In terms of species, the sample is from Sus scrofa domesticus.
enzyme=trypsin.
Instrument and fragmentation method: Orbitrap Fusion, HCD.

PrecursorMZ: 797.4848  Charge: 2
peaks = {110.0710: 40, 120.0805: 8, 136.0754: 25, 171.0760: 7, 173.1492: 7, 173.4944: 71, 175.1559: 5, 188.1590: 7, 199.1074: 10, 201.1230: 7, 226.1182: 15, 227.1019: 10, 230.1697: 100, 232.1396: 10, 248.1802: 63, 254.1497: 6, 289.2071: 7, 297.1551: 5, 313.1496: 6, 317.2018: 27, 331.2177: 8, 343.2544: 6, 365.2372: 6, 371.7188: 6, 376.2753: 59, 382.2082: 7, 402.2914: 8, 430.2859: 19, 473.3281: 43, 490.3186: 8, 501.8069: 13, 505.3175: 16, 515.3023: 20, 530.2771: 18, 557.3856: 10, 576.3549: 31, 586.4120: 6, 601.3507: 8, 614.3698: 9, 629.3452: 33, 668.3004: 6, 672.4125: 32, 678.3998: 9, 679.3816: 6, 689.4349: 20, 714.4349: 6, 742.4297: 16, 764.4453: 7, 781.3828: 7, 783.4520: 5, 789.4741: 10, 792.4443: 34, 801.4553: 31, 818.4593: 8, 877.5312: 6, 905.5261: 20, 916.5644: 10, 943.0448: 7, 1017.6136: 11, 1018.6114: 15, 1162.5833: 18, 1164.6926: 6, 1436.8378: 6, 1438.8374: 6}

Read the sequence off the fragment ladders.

The precursor at m/z 797.4848 with charge 2+ has a neutral mass of 1592.955 Da.

y ions, from the C-terminus, starting at water plus a proton (19.018):
y1 376.2753: +357.2575 = K(+229.16)
y2 505.3175: +129.0422 = E
y3 576.3549: +71.0374 = A
y4 689.4349: +113.0800 = L/I
y6 916.5644: +227.1295 = a gap that fits A + R, or L/I + N, or Q + V (order open)
y7 1017.6136: +101.0492 = T
The gap from the last y ion to the whole peptide (MH+) is 576.35, which corresponds to a gap of unknown composition

b ions read from the N-terminal end; the starting point is a proton (1.007):
b1 317.2018: +316.1945 = S with the terminal +229.16
b2 430.2859: +113.0841 = L/I
b4 678.3998: +248.1139 = a gap that fits F + T (order open)
b5 792.4443: +114.0445 = N
b6 905.5261: +113.0818 = L/I
b7 1018.6114: +113.0853 = L/I
The gap from the last b ion to the whole peptide (MH+, less water) is 557.34, which corresponds to a gap of unknown composition

Across the two ladders, b 430.2859 to the complement of y 1017.6136: 147.07 = F

Assigned peptide [TMT6plex]-SLFTNILAEK[TMT6plex], theoretical mass 1592.954 Da. Note that the steps do not separate L from I.

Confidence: 99%
Fragment ions:
| m/z | ion |
|---|---|
| 120.0805 | F immonium |
| 230.1697 | whole tag |
| 289.2071 | a1 |
| 317.2018 | b1 |
| 376.2753 | y1 |
| 402.2914 | a2 |
| 430.2859 | b2 |
| 505.3175 | y2 |
| 576.3549 | y3 |
| 672.4125 | y4-NH3 |
| 678.3998 | b4 |
| 689.4349 | y4 |
| 764.4453 | a5 |
| 792.4443 | b5 |
| 877.5312 | a6 |
| 905.5261 | b6 |
| 916.5644 | y6 |
| 1017.6136 | y7 |
| 1018.6114 | b7 |
Likely co-fragmented peptide: [TMT6plex]-DGQVISTSTLPGVQISFSDGR (3+), giving y2 232.1396, b3 530.2771, b4 629.3452, y6 668.3004, b5 742.4297, y7 781.3828, y11 1162.5833